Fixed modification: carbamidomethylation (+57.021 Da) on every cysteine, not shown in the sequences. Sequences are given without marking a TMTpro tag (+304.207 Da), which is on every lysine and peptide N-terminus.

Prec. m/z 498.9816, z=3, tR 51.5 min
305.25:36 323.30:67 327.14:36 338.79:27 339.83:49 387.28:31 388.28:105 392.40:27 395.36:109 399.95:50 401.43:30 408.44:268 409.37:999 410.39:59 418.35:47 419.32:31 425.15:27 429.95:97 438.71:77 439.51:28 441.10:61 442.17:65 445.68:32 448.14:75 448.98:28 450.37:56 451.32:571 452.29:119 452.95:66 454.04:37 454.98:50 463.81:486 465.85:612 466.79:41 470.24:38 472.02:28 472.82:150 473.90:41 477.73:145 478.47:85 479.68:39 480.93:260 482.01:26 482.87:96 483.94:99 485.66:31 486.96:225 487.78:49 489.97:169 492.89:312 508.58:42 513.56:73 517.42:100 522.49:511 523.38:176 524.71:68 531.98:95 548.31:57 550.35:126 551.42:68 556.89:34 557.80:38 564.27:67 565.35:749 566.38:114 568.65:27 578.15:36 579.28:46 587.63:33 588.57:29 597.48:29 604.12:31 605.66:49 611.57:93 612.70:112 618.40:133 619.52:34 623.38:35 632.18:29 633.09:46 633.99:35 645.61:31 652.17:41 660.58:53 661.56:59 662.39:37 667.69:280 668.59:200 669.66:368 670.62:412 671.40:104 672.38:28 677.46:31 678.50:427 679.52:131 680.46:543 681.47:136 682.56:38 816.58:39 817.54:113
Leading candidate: LVYHLNK 99%
Modifications: only the fixed ones
Chemical formula: C58[13C]14H117N13[15N]4O16
Theoretical neutral mass: 1493.9215 Da
Intensity explained: 41%
Cleavages seen: 6 of 6
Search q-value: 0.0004
Source protein: Putative nucleotidyltransferase MAB21L1 (MAB21L1, Q13394)
Location: 8-14
Protein's organism: Homo sapiens
Measured neutral mass: 1493.923 Da
Residues whose order the peaks leave open: none
Fragment ions: b(4)²⁺ 409.37; y(2) 565.35; b(5)²⁺ 465.85; y(1) 451.32; b(3) 680.46; y(3) 678.50; y(4)²⁺ 408.44; y(5)²⁺ 489.97; b(3) 13C 681.47; y(3) 13C 679.52; y(1) 13C 452.29; y(2) 13C 566.38; b(4) 817.54; b(2) 517.42; b(1) 418.35

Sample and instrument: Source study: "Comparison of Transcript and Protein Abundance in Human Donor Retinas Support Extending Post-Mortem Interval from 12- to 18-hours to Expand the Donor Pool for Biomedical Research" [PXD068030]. The sample derives from Homo sapiens. Conditions of this sample: material: retina (macular punch inferior to fovea); mixed in multiplex: post-mortem interval 12 h and 18 h, 7 donors; fraction: high pH fraction 34% acetonitrile. Protein digestion was performed with trypsin. Spectra were acquired by CID fragmentation; the instrument was Orbitrap Eclipse. Fragment m/z values are accurate only to about 0.5.